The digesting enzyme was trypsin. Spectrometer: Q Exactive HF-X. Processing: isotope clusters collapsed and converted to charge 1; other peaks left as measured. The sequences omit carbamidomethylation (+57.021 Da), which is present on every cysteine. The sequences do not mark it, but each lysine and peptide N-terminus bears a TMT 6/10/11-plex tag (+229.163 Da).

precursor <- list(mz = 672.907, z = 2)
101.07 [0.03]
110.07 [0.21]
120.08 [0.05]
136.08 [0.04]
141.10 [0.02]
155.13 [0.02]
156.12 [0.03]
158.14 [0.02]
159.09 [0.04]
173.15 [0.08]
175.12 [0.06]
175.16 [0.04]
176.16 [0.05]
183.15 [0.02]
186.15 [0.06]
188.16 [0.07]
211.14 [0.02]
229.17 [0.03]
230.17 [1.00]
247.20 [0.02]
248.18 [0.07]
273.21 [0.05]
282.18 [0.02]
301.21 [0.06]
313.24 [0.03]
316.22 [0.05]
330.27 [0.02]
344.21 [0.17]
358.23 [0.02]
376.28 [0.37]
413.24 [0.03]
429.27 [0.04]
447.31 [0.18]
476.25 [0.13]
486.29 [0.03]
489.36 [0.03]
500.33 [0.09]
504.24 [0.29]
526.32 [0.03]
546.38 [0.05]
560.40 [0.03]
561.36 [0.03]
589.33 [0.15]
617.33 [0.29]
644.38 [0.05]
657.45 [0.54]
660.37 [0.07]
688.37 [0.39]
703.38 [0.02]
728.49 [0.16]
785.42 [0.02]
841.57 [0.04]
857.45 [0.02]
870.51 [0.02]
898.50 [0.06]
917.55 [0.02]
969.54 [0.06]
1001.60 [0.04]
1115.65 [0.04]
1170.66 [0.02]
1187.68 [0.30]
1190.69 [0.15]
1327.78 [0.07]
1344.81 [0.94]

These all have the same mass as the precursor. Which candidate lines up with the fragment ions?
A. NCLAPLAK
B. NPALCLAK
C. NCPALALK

Option A. b and y ions that find a matching peak: 14 for A, 8 for B and 9 for C.

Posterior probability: 99%
What each peak is: internal PL-28 183.15 | internal PL 211.14 | cleaved tag 230.17 | internal LAP 282.18 | a1 316.22 | b1 344.21 | y1 376.28 | y2 447.31 | a2 476.25 | b2 504.24 | y3 560.40 | a3 589.33 | b3 617.33 | y4 657.45 | a4 660.37 | b4 688.37 | y5 728.49 | b5 785.42 | y6 841.57 | a6 870.51 | b6 898.50 | b7 969.54 | y7 1001.60 | p 1344.81